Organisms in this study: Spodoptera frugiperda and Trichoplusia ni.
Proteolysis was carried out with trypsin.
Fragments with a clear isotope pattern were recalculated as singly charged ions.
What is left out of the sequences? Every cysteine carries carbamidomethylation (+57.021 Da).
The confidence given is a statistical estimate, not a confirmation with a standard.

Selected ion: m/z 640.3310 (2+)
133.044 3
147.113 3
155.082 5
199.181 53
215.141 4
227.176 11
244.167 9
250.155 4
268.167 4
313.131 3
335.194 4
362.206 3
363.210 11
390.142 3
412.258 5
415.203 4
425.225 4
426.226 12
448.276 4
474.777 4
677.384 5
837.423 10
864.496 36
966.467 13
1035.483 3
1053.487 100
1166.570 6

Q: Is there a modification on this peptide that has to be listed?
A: No, nothing to report.

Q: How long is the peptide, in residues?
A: Peptide length = 11 residues.

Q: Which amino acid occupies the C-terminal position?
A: Lysine, i.e. K.

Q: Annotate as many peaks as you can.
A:
y1 +K 147.113
y3 +TS 335.194
y4 +L 448.276
y6 +TQ 677.384
y7 +C 837.423
y8 +E 966.467
y9 +S 1053.487
y10 +I 1166.570
b2 +II 227.176
y9-H2O 1035.483
a2 199.181
LT internal 215.141
CTQ internal 390.142
imm. C(cam) 133.044

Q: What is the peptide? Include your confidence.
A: IISECTQLTSK
Match confidence: 0.99